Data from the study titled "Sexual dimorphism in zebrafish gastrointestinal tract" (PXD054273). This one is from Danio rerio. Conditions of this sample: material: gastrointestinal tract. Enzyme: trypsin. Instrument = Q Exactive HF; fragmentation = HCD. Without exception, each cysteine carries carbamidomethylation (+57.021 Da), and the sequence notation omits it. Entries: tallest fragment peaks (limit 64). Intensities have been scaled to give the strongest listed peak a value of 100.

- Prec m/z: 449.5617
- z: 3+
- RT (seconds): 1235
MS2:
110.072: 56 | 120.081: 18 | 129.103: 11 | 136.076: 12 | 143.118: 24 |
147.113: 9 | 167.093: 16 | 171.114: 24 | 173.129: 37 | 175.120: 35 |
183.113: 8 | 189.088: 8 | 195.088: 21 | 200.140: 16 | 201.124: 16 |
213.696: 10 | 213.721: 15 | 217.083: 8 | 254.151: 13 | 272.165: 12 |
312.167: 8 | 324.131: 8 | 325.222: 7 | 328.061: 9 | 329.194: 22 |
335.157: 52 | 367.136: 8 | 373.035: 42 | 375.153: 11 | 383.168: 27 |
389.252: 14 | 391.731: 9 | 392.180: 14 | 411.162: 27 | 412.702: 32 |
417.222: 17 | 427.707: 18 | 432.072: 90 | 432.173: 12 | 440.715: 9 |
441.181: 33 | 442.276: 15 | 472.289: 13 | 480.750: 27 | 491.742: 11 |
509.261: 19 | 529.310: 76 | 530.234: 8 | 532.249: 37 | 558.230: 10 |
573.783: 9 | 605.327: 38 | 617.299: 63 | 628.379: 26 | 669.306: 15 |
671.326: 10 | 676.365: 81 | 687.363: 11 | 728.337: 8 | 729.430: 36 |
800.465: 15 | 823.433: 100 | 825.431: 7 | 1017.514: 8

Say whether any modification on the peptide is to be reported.
None.

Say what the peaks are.
ion	m/z
y1	175.120
y3	389.252
y5	605.327
y6	676.365
y7	823.433
y8^2	480.750
y9	1017.514
y9^2	509.261
y10^2	573.783
y11^2	617.299
b2	201.124
b2-H2O	183.113
a2	173.129
internal EGH	324.131
internal SEGH	411.162
imm(H)	110.072
imm(F)	120.081

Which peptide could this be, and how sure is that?
ISEGHFASETIR - confident, 99%

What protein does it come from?
Spectrin alpha chain, non-erythrocytic 1 (sptan1, A0A8M9PQF2), residues 110 to 121.